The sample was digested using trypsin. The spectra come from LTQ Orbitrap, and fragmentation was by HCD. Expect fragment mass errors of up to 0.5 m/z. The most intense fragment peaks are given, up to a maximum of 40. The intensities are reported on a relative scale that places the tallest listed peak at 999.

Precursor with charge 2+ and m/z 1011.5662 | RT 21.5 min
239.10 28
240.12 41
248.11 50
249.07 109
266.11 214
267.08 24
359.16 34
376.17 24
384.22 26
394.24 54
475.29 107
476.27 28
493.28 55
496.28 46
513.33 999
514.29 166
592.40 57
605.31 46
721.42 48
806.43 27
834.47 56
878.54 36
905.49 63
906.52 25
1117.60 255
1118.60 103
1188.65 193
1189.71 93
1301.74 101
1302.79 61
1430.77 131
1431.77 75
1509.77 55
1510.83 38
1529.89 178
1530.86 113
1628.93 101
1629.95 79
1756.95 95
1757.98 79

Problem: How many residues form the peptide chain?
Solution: It has 18 residues.

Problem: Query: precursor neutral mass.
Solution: Take the m/z, subtract 1.00728, multiply what remains by 2, and you get 2021.118 Da.

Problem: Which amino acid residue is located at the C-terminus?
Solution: R, that is, arginine.

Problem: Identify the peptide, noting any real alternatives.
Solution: HQKVVEIAPAAHLDPQLR
P(correct): 99%

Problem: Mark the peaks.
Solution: 513.33: y4; 878.54: y7; 1117.60: y10; 1188.65: y11; 1301.74: y12; 1430.77: y13; 1529.89: y14; 1628.93: y15; 1756.95: y16; 266.11: b2; 394.24: b3; 493.28: b4; 592.40: b5; 721.42: b6; 834.47: b7; 905.49: b8; 1509.77: b14; 496.28: y4-NH3; 248.11: b2-H2O; 249.07: b2-NH3; 376.17: b3-H2O; 475.29: b4-H2O; 514.29: y4 13C; 906.52: b8 13C; 1118.60: y10 13C; 1189.71: y11 13C; 1302.79: y12 13C; 1431.77: y13 13C; 1510.83: b14 13C; 1530.86: y14 13C; 1629.95: y15 13C; 1757.98: y16 13C

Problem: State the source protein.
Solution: Pyruvate carboxylase, mitochondrial (PC, P11498), residues 271 to 288.

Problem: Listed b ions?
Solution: b2, b3, b4, b5, b6, b7, b8 and b14.